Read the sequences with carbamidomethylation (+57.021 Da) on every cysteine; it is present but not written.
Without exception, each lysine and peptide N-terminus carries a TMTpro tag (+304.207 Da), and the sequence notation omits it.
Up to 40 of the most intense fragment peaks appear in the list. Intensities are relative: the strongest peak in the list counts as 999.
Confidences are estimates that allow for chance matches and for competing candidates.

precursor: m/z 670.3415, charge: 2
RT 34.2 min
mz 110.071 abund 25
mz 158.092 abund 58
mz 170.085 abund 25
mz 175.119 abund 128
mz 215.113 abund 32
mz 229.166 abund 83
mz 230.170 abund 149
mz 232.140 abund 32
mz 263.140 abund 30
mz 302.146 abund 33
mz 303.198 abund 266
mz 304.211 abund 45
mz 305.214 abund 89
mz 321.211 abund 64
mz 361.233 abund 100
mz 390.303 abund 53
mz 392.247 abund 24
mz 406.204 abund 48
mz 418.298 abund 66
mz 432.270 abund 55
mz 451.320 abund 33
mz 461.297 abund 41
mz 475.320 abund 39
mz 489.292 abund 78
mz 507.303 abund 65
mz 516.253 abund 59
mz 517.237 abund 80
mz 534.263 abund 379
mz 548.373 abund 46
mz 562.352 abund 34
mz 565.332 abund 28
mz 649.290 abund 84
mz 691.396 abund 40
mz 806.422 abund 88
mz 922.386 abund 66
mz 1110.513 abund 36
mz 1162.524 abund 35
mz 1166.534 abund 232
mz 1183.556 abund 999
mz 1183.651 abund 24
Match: LGSEDQSSGR, very strong
Modified residues: only the fixed ones
Chemical formula: C47[13C]7H91N15[15N]2O22
Calculated monoisotopic mass: 1338.6700 Da
Precursor mass error: -1.2 ppm
Intensity explained: 36%
Bonds covered: 8 of 9
From protein: Armadillo repeat containing, X-linked 4 (Armcx4, E9PWM3)
Location: 1173-1182
Observed mass: 1338.668 Da
Residues the ladder does not order: none
Assigned peaks: 175.12 y1+ +R; 232.14 y2+ +G; 406.20 y4+ +SS; 534.26 y5+ +Q; 649.29 y6+ +D; 922.39 y9+ +GSE; 418.30 b1+ +L; 475.32 b2+ +G; 562.35 b3+ +S; 691.40 b4+ +E; 806.42 b5+ +D; 158.09 y1-NH3+; 215.11 y2-NH3+; 302.15 y3-NH3+; 516.25 y5-H2O+; 517.24 y5-NH3+; 390.30 a1+; 305.21 whole tag

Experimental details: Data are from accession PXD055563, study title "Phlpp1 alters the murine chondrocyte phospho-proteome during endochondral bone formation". Taxon: Mus musculus. The sample: material: chondrocytes; extract: total protein (unenriched); fraction: 05. The proteins underwent trypsin digestion. The experiment used Orbitrap Fusion Lumos as its mass spectrometer.